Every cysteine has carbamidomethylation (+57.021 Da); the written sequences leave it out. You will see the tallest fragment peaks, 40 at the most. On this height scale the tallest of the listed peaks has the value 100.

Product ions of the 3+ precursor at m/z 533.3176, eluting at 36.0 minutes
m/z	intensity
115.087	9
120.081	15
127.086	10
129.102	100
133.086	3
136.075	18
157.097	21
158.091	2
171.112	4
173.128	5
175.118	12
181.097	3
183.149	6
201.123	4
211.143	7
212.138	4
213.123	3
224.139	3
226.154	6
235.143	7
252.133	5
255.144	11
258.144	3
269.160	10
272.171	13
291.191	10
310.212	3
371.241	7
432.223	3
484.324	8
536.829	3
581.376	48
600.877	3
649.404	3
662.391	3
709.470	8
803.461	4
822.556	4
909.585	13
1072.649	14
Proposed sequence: GVTPK[+43.0058]YSLKPLVPR - likely, 65%; [+43.0058]-GVTPKYSLKPLVPR - long shot, 10%; other - long shot, 25%
Precursor neutral mass: 1596.931 Da
Matched peaks (best match):
ion	m/z
a2	129.10
Imm-Y	136.08
b2	157.10
y1-NH3	158.09
int VT-CO	173.13
y1	175.12
int PL-CO	183.15
int VT	201.12
int PL	211.14
int KP	226.15
y2-NH3	255.14
b3	258.14
int PK[+43.0058]	269.16
y2	272.17
y5++	291.19
int PLV	310.21
y3	371.24
int PK[+43.0058]Y	432.22
y4	484.32
y9++	536.83
y5	581.38
y11-NH3++	662.39
y6	709.47
y7	822.56
y8	909.59
y9	1072.65

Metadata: Proteins were cut into peptides with trypsin. MS/MS fragmentation: HCD.